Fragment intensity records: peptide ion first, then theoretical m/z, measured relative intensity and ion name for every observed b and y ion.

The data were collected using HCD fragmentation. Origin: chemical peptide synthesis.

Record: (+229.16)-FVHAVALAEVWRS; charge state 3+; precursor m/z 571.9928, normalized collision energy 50
262.15/20[y(2)] 307.19/520[b(3)^2] 342.71/130[b(4)^2] 377.24/570[b(1)] 392.24/20[b(5)^2]
448.23/30[y(3)] 476.31/1000[b(2)] 547.30/50[y(4)] 613.37/110[b(3)] 676.34/20[y(5)]
684.40/30[b(4)] 747.38/50[y(6)] 860.46/20[y(7)] 931.50/20[y(8)]

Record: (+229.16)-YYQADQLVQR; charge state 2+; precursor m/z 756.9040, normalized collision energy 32
175.12/530[y(1)] 303.18/60[y(2)] 393.23/390[b(1)] 402.25/70[y(3)] 515.33/60[y(4)]
556.30/240[b(2)] 643.39/1000[y(5)] 684.36/230[b(3)] 755.39/160[b(4)] 758.42/70[y(6)]
829.45/140[y(7)] 870.42/750[b(5)] 957.51/170[y(8)] 998.48/390[b(6)] 1111.56/260[b(7)]
1120.57/430[y(9)] 1210.63/190[b(8)] 1338.69/130[b(9)]

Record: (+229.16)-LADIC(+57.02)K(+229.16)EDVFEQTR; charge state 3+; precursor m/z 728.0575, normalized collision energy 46
175.12/520[y(1)] 276.17/80[y(2)] 343.25/390[b(1)] 404.23/250[y(3)] 414.29/180[b(2)]
529.32/1000[b(3)] 533.27/80[y(4)] 580.35/50[b(6)^2] 642.40/160[b(4)] 644.87/40[b(7)^2]
680.34/100[y(5)] 690.87/20[y(9)^2] 702.38/520[b(8)^2] 751.92/30[b(9)^2] 779.40/440[y(6)]
802.43/110[b(5)] 827.43/30[y(11)^2] 894.43/110[y(7)] 920.46/20[y(13)^2] 1023.47/60[y(8)]